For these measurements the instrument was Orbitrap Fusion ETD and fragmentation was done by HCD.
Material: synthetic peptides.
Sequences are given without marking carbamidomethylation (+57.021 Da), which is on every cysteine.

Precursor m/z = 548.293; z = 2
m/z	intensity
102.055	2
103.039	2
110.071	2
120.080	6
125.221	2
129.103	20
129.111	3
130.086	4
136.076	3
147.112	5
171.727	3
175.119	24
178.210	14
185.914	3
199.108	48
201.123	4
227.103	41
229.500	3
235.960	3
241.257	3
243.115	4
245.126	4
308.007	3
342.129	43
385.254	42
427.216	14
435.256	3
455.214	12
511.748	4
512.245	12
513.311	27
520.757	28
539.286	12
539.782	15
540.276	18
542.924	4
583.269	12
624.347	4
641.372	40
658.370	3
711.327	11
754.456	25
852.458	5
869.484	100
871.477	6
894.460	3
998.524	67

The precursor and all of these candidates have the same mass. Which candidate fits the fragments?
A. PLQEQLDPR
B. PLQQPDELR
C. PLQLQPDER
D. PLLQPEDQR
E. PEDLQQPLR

Choice E (PEDLQQPLR). Count of matched b and y ions: 2 for A, 2 for B, 2 for C, 2 for D and 12 for E.

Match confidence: 99%
Peaks accounted for: y1 = 175.119; y3 = 385.254; y4 = 513.311; y5 = 641.372; y6 = 754.456; y7 = 869.484; y8 = 998.524; b2 = 227.103; b3 = 342.129; b4 = 455.214; b5 = 583.269; b6 = 711.327; y5-NH3 = 624.347; y7-NH3 = 852.458; a2 = 199.108; a4 = 427.216; precursor-H2O++ = 539.286; precursor-NH3++ = 539.782; imm(E) = 102.055